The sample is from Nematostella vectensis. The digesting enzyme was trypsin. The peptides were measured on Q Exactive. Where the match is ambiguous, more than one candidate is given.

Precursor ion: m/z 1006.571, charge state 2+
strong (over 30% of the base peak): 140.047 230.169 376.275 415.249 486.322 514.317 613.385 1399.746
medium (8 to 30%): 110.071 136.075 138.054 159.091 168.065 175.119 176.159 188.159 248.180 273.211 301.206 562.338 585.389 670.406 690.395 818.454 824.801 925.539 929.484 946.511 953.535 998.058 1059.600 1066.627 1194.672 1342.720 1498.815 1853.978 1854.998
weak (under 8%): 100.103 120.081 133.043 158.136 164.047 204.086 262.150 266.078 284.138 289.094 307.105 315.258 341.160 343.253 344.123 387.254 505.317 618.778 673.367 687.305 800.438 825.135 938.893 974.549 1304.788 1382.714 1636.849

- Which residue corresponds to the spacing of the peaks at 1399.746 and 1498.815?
  A difference of 99.069 is observed; it matches valine (V), residue mass 99.068.

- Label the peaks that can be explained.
  y1 +K[TMT6plex] (376.28); y2 +E (505.32); y3 +G (562.34); y4 +Q (690.40); y5 +Q (818.45); y6 +Q (946.51); y7 +I (1059.60); y9 +PW (1342.72); y10 +G (1399.75); y11 +V (1498.82); b1 +[TMT6plex]-A (301.21); b2 +N (415.25); b3 +V (514.32); b4 +V (613.39); b5 +G (670.41); b7 +PW (953.54); b8 +I (1066.63); b9 +Q (1194.67); b13 (1636.85); y4-NH3 (673.37); y5-H2O (800.44); y6-NH3 (929.48); y10-NH3 (1382.71); a1 (273.21); a2 (387.25); a3 (486.32); a4 (585.39); a7 (925.54); precursor-NH3++ (998.06); internal PW (284.14); internal GPW (341.16); Imm-W (159.09); tag ion (230.17)

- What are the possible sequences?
  [TMT6plex]-ANVVGPWIQQQGEK[TMT6plex]
Assignment confidence: very high, 99%
Close rivals: none found

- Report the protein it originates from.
  Alpha actinin (NEMVEDRAFT_v1g206855, A7S4X0), residues 643 to 656; number of other genes with the same peptide: 1.

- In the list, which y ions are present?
  y1, y2, y3, y4, y5, y6, y7, y9, y10 and y11.

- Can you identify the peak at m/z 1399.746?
  m/z 1399.746: y10, the last 10 residues (GPWIQQQGEK), charge 1+.

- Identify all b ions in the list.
  b1, b2, b3, b4, b5, b7, b8, b9 and b13.